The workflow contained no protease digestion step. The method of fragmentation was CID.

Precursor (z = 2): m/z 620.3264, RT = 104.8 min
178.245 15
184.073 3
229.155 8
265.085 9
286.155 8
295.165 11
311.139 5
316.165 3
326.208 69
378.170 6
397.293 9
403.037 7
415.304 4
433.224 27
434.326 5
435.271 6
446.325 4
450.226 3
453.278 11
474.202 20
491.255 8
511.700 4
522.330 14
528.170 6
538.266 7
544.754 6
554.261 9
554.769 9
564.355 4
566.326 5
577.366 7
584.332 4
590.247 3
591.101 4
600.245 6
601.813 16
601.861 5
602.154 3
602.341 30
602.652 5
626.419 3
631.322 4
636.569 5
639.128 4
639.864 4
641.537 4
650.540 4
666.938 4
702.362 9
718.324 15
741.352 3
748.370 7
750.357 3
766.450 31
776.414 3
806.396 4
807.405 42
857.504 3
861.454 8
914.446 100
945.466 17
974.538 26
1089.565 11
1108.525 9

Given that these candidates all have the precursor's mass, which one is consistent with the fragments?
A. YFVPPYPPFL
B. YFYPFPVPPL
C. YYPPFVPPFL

Option B, YFYPFPVPPL. Matched ions (b and y): 1 for A, 8 for B and 0 for C.

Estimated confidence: 99%
Ion assignments: 229.155: y2; 326.208: y3; 522.330: y5; 766.450: y7; 311.139: b2; 474.202: b3; 718.324: b5; 914.446: b7